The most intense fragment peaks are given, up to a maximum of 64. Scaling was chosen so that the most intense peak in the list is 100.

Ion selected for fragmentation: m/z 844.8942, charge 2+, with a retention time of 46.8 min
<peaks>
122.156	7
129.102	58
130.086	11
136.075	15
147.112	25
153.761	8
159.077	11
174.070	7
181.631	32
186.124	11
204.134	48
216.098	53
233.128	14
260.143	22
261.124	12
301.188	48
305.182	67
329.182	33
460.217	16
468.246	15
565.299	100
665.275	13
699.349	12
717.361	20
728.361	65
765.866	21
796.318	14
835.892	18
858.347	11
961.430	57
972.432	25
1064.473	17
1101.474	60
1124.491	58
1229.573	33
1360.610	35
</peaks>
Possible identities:
1. TGGLMKEEDYPYTGK - high, 99%
Mods: none; Elemental formula: C74H113N17O26S; Monoisotopic mass: 1687.7763 Da; Precursor error: -1.5 ppm; Residues the ladder does not order: T1-G2, E8-D9
Matched peaks:
  565.299 y5+
  305.182 y3+
  728.361 y6+
  1101.474 y9+
  1124.491 b10+
  129.102 y1-H2O+
  961.430 b9+
  216.098 b3+
  204.134 y2+
  301.188 a4+
  1360.610 y11+
  329.182 b4+
  1229.573 y10+
  147.112 y1+
  972.432 y8+
  260.143 MK internal
  765.866 y13++
  717.361 b7+
  835.892 precursor-H2O++
  136.075 immonium Y
  468.246 y4+
  233.128 YP-CO internal
  699.349 b7-H2O+
  261.124 YP internal
  130.086 y1-NH3+
  186.124 y2-H2O+
  159.077 b2+

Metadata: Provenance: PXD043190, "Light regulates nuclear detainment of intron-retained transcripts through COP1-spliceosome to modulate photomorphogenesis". Sample origin: Arabidopsis thaliana. Sample details: genotype: DCS1 overexpression (YFP tag); treatment: immunoprecipitation bait DCS1 (YFP tag). The digesting enzyme was trypsin. Which instrument and fragmentation? Orbitrap Fusion and HCD.